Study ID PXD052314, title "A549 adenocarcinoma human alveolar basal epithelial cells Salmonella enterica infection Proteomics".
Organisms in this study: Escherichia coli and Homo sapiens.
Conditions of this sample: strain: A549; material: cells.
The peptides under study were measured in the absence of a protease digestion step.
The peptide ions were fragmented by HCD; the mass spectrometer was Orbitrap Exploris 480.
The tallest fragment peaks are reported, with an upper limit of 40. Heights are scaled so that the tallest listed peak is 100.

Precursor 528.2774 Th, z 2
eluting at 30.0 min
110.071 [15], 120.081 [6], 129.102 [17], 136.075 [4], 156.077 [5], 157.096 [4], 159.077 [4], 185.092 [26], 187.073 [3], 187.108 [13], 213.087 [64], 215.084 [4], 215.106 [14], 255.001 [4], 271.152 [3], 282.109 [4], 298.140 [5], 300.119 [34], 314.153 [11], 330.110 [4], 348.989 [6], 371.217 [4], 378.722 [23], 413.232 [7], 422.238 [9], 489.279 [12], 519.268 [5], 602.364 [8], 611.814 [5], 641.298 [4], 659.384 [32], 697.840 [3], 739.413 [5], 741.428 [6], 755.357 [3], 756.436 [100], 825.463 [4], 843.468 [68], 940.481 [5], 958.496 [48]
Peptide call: PDSPGLNRTV
Confidence: 99%
Also possible: none
Explained intensity: 76%; Backbone bonds with an ion: 6 of 9; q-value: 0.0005; Protein match: Sepiapterin reductase (SPR, P35270); Position in protein: 143-152; Protein's organism: Homo sapiens; Observed mass: 1054.540 Da; Residues whose order the peaks leave open: N7-V10
Ion assignments: 185.092 [a2] | 213.087 [b2] | 271.152 [NR internal] | 282.109 [b3-H2O] | 300.119 [b3] | 378.722 [y7++] | 413.232 [y8-H2O++] | 422.238 [y8++] | 489.279 [y4] | 519.268 [precursor-H2O++] | 602.364 [y5] | 659.384 [y6] | 739.413 [y7-NH3] | 756.436 [y7] | 825.463 [y8-H2O] | 843.468 [y8] | 940.481 [y9-H2O] | 958.496 [y9]